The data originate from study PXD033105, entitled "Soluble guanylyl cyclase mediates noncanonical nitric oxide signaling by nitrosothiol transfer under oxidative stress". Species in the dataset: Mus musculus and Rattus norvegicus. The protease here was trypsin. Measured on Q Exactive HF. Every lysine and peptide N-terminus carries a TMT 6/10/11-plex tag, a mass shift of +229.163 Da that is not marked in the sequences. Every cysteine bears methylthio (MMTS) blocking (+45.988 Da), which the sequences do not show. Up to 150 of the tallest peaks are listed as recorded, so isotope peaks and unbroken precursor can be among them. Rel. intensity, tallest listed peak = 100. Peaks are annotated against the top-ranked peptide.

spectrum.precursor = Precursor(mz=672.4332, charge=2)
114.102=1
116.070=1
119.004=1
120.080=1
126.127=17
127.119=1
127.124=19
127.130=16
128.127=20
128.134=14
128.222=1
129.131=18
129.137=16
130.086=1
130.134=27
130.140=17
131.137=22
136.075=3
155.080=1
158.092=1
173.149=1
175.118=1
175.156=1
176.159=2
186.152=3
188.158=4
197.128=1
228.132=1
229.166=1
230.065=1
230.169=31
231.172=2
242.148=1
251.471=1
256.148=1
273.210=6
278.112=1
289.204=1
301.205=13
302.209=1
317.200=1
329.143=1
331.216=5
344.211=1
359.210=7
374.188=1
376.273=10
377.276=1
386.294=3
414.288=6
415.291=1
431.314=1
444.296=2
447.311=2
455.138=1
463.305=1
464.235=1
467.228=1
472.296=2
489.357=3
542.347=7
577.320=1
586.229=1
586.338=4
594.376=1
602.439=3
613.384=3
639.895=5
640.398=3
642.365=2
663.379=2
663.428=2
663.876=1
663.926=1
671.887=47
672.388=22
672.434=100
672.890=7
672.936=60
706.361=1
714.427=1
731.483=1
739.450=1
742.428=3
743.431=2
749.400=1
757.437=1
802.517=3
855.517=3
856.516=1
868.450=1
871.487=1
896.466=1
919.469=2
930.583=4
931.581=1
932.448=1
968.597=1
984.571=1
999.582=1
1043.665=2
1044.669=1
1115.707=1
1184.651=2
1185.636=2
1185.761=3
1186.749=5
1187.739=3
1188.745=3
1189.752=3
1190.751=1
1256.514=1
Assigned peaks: 376.273 [y1] | 489.357 [y2] | 602.439 [y3] | 731.483 [y4] | 802.517 [y5] | 930.583 [y6] | 1043.665 [y7] | 301.205 [b1] | 414.288 [b2] | 542.347 [b3] | 613.384 [b4] | 742.428 [b5] | 855.517 [b6] | 968.597 [b7] | 273.210 [a1] | 386.294 [a2] | 714.427 [a5] | 663.428 [prec-H2O 2+] | 672.434 [prec 2+] | 329.143 [int QAE] | 230.169 [cleaved tag] | 126.127 [reporter] | 127.119 [reporter] | 127.124 [reporter] | 127.130 [reporter] | 128.127 [reporter] | 128.134 [reporter] | 129.131 [reporter] | 129.137 [reporter] | 130.134 [reporter] | 130.140 [reporter] | 131.137 [reporter] | 231.172 [cleaved tag isotope] | 302.209 [b1 isotope] | 377.276 [y1 isotope] | 415.291 [b2 isotope] | 663.926 [prec-H2O 2+ isotope] | 672.936 [prec 2+ isotope] | 743.431 [b5 isotope] | 856.516 [b6 isotope] | 931.581 [y6 isotope] | 1044.669 [y7 isotope]
Assignment: AIQAELLK (confidence 0.99)
Precursor mass error: -5.3 ppm; Bonds covered: 7 of 7; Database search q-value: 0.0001; Neutral mass: 1342.852 Da; Stretches of unproven order: none
Looks chimeric with: ELNYFAK [z=2] - 447.311 [y2] | 472.296 [b2] | 586.338 [b3] | 594.376 [y3] | 749.400 [b4] | 757.437 [y4] | 871.487 [y5] | 896.466 [b5] | 984.571 [y6]